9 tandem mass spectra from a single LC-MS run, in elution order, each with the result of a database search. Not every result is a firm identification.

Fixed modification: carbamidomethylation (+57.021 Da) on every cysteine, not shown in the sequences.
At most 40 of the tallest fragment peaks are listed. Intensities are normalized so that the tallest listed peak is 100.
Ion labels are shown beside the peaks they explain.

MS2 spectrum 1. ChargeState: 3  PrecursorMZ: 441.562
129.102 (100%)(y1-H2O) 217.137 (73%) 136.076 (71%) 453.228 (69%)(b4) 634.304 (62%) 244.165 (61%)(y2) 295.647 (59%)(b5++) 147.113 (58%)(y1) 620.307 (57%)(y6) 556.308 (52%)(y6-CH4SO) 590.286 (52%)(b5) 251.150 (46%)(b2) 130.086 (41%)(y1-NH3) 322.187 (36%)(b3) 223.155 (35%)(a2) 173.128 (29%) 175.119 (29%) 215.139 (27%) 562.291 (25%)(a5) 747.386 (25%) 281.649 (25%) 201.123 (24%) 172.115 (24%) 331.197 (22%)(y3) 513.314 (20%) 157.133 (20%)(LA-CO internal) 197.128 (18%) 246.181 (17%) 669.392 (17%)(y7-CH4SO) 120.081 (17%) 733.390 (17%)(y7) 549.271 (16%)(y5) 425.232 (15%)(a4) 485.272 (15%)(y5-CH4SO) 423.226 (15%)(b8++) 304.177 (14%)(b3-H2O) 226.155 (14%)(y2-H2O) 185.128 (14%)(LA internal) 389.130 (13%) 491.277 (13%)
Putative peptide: HLAMHIAAM(+15.99)SPK
Match probability: 0.99

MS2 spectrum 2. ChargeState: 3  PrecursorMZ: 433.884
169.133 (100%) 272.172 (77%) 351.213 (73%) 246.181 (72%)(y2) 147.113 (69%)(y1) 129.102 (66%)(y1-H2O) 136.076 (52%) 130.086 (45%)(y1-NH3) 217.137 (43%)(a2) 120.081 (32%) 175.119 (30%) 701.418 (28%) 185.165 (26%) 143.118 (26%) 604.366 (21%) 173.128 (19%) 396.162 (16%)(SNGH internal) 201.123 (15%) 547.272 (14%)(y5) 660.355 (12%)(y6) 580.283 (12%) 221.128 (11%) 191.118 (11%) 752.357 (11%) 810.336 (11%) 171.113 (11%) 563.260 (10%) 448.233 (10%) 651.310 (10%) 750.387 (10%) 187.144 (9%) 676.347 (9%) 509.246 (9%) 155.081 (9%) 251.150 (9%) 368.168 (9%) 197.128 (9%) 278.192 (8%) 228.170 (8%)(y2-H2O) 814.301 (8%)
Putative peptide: LMSNGHIADDVK
Match probability: 0.90

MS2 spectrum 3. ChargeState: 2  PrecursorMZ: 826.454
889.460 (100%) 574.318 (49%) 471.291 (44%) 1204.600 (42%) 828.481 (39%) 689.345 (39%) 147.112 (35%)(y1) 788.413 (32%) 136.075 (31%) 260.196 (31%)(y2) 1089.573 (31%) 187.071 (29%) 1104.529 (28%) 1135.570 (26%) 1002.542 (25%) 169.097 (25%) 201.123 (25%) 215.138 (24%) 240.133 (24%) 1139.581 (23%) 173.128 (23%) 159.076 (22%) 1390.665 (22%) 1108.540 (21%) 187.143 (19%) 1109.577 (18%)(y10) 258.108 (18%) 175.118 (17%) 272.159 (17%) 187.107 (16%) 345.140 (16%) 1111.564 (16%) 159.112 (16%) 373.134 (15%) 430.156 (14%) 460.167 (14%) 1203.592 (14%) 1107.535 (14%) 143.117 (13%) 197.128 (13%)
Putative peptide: ATIGTVGNDEHALIIK
Match probability: 0.60
Alternative assignments: other, 0.40

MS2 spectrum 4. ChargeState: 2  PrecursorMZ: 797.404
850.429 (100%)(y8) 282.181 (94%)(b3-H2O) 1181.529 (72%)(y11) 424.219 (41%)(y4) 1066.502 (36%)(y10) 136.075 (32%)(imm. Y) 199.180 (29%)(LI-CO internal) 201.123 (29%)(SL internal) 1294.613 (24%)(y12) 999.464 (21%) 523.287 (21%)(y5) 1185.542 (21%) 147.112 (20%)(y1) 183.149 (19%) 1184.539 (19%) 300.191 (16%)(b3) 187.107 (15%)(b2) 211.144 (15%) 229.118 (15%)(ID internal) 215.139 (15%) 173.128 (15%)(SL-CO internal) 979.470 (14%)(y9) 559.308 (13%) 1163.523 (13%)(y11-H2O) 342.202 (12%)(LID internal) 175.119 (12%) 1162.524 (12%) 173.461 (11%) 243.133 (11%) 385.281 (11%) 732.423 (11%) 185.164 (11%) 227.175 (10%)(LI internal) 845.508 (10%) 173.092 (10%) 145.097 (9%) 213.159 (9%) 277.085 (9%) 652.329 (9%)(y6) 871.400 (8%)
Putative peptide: VSLIDSEPTEVGGYK
Match probability: 0.99

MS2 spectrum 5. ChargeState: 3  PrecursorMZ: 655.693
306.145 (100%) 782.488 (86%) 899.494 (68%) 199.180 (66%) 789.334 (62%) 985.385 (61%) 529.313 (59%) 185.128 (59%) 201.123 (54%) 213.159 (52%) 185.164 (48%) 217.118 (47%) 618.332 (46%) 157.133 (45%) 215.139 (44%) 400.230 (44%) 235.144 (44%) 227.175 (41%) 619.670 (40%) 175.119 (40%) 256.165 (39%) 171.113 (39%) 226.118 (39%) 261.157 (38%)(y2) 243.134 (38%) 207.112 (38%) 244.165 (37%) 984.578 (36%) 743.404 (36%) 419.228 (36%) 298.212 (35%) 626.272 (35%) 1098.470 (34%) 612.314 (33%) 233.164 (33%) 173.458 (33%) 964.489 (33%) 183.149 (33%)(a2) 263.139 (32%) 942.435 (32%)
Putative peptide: LPNGEVKPTQELVDALNK
Match probability: 0.60
Alternative assignments: other, 0.40

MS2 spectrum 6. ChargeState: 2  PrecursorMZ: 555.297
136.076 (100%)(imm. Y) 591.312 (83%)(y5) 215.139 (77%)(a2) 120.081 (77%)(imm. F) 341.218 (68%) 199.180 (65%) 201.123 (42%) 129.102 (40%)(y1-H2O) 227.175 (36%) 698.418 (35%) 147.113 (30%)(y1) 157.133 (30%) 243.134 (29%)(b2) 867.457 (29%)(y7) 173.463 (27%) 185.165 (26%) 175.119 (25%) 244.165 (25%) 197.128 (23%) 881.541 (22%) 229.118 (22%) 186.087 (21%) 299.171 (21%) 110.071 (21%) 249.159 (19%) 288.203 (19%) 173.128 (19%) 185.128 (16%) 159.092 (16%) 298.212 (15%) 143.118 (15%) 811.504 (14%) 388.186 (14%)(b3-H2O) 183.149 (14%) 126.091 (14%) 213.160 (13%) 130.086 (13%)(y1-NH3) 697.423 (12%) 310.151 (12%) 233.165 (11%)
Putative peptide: EIYLPAFEK
Match probability: 0.90

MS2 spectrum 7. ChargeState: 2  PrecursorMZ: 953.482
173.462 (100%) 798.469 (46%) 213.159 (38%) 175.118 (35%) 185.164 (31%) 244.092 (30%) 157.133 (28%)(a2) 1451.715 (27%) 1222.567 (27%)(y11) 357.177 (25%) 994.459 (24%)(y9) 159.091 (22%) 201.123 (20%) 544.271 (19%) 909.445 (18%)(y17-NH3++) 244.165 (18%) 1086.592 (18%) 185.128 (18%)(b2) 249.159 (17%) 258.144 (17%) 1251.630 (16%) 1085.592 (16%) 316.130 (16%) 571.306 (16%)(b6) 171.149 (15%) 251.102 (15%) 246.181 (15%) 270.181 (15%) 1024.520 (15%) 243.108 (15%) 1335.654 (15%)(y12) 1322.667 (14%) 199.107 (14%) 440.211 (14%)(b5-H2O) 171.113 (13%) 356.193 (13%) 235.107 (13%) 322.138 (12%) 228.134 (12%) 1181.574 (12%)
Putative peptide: ALESGLIDLSHNTFSSSK
Match probability: 0.60
Alternative assignments: other, 0.40

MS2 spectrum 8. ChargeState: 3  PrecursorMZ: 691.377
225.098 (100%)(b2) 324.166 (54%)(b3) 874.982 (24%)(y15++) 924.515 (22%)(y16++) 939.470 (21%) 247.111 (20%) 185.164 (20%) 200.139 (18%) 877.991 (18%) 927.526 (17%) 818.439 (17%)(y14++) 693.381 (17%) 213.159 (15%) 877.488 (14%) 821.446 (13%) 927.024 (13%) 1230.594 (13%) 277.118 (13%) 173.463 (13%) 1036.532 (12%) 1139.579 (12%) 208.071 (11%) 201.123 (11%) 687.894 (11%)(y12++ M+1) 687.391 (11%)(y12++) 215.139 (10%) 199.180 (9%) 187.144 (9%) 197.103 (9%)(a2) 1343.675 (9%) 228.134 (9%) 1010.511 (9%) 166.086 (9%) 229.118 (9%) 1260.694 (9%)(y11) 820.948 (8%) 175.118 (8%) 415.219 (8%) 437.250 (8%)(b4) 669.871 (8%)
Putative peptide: SHVLFDLGEVYRPELGLK
Match probability: 0.90

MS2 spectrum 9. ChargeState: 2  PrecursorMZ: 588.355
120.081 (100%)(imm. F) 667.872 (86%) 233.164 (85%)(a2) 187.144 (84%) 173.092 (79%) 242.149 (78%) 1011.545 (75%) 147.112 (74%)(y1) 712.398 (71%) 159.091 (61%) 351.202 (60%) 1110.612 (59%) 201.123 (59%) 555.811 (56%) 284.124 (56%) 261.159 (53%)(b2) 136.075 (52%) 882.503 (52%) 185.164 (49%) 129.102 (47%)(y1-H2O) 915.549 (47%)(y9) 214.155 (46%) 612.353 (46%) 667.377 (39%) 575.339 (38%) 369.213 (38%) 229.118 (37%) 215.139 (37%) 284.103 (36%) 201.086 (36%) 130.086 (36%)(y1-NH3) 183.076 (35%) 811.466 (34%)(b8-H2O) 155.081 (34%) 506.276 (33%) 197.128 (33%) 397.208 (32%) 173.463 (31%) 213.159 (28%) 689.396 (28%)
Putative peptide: FLAVGDLISLK
Match probability: 0.60
Alternative assignments: other, 0.40
Apparently also in the isolation window: EATLQIVEAVHSVLEK [z=3] - b2 201.086, y5 575.339, y6 712.398, y8 882.503, y9 1011.545, y10 1110.612

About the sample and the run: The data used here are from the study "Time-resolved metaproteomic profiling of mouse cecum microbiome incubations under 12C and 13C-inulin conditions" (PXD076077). Mouse cecal microbial communities were incubated anaerobically in diluted medium with inulin, either unlabeled or uniformly 13C-labeled, to trace substrate assimilation into proteins by proteomic stable isotope probing. Samples were taken over a 24-hour time course (0–24 h) with biological replicates and analysed by label-free metaproteomics. Protease used: trypsin. For these measurements the instrument was Orbitrap Fusion and fragmentation was done by HCD.